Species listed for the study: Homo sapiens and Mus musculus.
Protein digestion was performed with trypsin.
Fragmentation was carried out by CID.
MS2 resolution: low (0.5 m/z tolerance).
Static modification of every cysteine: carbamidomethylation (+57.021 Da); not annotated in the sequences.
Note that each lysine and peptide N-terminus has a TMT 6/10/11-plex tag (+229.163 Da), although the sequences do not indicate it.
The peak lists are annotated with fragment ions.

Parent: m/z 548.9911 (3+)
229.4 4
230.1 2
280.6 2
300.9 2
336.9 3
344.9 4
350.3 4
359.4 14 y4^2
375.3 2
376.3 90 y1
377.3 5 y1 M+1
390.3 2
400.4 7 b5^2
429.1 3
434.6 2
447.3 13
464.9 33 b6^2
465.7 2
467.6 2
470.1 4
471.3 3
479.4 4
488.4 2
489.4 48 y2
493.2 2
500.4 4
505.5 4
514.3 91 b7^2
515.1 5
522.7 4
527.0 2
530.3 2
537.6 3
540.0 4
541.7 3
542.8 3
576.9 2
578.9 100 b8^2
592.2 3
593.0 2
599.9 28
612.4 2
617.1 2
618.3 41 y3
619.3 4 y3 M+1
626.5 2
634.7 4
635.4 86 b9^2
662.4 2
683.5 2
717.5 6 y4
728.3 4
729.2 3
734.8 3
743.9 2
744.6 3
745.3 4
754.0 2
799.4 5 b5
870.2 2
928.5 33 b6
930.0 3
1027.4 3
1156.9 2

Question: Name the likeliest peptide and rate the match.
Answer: QQLEAEVELK (confident)